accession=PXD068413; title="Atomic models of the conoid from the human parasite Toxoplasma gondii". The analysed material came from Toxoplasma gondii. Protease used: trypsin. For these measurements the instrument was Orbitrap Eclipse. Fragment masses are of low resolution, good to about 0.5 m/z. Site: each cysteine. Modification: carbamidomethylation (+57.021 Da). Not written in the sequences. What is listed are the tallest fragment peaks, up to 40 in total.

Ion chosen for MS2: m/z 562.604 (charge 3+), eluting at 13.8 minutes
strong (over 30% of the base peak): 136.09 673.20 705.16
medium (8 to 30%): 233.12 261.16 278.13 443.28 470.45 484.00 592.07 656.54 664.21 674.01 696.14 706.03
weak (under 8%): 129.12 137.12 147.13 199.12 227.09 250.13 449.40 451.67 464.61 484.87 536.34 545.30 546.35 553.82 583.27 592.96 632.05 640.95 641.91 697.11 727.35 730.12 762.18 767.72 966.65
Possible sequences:
1. YNPETDKRPYM[Oxidation]QK, secure, 99%
Modifications: oxidation on M11
Elemental formula: C73H112N20O24S
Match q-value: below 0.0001
From protein: Succinate dehydrogenase [ubiquinone] iron-sulfur subunit, mitochondrial (TGME49_215280, A0A125YH79)
Species: Toxoplasma gondii
Residues the ladder does not order: Y1-N2, T5-D6, K7-Q12
Fragment assignments:
| m/z | ion |
|---|---|
| 705.16 | y11++ |
| 136.09 | imm. Y |
| 470.45 | y11+++ |
| 484.00 | y7++ |
| 278.13 | b2 |
| 261.16 | b2-NH3 |
| 696.14 | y11-H2O++ |
| 592.07 | y9++ |
| 656.54 | y10++ |
| 664.21 | y5-H2O |
| 129.12 | y1-H2O |
| 250.13 | a2 |
| 966.65 | y7 |
| 147.13 | y1 |